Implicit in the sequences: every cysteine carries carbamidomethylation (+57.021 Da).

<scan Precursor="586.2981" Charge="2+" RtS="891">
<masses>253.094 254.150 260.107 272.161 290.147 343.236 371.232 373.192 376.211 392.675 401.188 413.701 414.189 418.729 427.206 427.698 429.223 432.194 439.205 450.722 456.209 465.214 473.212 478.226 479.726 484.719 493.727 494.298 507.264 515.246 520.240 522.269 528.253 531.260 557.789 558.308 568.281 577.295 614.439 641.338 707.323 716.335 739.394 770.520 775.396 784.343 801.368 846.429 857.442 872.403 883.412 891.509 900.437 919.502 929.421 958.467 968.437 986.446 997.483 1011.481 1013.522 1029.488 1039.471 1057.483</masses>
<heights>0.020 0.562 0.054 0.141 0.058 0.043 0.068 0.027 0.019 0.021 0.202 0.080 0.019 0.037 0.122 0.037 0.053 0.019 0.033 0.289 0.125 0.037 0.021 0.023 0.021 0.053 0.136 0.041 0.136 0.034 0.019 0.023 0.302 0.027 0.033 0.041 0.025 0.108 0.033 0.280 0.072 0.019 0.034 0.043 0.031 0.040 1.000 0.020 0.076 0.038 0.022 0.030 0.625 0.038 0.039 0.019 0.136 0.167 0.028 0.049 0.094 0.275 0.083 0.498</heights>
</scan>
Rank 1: GTIVCITHDR (confidence 99%)
Mods: only the fixed ones
Backbone bonds with an ion: 9 of 9
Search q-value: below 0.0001
Organism: Myxococcus xanthus
Observed mass: 1170.582 Da
Order not shown by the fragments: none
What each peak is:
y2	290.147
y3	427.206
y4	528.253
y5	641.338
y6	801.368
y6 2+	401.188
y7	900.437
y7 2+	450.722
y8	1013.522
y8 2+	507.264
y9 2+	557.789
b3	272.161
b4	371.232
b5	531.260
b9	997.483
y6-NH3	784.343
y6-NH3 2+	392.675
y7-NH3	883.412
b3-H2O	254.150
a4	343.236
p-H2O 2+	577.295
HD internal	253.094
VC internal	260.107
IVC internal	373.192

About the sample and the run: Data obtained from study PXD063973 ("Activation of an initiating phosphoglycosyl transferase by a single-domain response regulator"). Derived from Myxococcus xanthus DK 1622. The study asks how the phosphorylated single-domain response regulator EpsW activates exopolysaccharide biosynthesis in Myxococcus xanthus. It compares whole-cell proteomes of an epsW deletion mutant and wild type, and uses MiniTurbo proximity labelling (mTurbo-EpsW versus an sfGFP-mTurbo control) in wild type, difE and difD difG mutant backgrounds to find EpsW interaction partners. Experimental condition: strain: DK1622 background; material: cells. The protein sample was treated with trypsin for digestion. Fragmentation: HCD; instrument: Orbitrap Exploris 480.